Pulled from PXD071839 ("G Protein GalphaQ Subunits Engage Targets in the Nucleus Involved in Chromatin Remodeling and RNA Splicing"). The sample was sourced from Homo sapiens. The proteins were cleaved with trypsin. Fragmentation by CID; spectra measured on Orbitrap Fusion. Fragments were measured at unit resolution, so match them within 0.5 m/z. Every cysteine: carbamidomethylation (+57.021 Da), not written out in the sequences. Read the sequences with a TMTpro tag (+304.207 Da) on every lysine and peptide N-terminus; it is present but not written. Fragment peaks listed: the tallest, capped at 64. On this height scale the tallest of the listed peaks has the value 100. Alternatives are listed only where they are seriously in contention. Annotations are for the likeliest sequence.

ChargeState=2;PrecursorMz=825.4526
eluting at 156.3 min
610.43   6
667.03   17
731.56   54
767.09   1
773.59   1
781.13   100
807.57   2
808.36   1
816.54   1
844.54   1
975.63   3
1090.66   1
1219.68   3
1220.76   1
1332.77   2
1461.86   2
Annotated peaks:
610.43 b8^2
667.03 b9^2
773.59 b4
844.54 b5
975.63 b6
1090.66 b7
1219.68 b8
1220.76 b8 isotope
1332.77 b9
1461.86 b10
Possible peptides:
  LLLEAMDELEVA, 0.90
PTMs: only the fixed ones; Elemental formula: C67[13C]7H125N13[15N]2O24S; Theoretical neutral mass: 1648.8918 Da; Error: -0.7 ppm; Intensity explained: 18%; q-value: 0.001; Neutral mass: 1648.891 Da; Peptide ends: one end was not made by the enzyme; Residues whose order the peaks leave open: L1-E4, V11-A12